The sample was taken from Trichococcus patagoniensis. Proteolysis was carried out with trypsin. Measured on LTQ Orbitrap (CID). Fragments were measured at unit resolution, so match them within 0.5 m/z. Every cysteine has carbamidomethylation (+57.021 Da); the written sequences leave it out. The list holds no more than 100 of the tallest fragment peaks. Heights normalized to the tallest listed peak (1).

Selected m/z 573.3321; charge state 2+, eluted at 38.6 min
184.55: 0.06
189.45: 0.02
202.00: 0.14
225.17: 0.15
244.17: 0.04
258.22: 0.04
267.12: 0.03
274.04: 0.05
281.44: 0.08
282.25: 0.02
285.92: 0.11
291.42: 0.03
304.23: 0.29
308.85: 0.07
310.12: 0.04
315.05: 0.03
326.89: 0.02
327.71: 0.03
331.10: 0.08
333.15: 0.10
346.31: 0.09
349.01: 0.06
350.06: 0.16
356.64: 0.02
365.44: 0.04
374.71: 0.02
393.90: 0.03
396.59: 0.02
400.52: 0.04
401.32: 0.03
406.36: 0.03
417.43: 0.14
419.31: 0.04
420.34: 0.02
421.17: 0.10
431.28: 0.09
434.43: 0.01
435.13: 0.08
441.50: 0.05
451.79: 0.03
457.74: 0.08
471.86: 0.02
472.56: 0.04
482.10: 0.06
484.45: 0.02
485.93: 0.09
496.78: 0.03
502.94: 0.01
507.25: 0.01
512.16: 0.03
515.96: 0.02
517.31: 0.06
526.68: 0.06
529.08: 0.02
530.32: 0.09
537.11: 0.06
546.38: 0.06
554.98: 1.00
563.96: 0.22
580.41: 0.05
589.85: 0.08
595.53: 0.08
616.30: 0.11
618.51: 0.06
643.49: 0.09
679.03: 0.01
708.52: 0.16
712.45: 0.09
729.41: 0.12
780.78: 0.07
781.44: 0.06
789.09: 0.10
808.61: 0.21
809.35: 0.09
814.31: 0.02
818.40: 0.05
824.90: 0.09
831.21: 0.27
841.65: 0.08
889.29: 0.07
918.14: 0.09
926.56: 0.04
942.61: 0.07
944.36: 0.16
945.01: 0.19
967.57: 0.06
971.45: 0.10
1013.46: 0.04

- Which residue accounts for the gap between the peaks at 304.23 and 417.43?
  The match is leucine or isoleucine (L/I): gap 113.20, residue mass 113.08.

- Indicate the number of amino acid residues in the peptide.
  The peptide has 10 residues.

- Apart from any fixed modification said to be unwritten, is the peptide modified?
  No, none to report.

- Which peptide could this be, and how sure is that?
  SNLSTLLLER (high)

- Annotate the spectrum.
  b(2) = 202.00 | y(2) = 304.23 | b(3) = 315.05 | y(3) = 417.43 | y(4) = 530.32 | b(6) = 616.30 | y(5) = 643.49 | b(7)-NH3 = 712.45 | b(7) = 729.41 | y(8)-H2O = 926.56 | y(8) = 944.36 | b(9) = 971.45

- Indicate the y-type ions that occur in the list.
  y2, y3, y4, y5 and y8.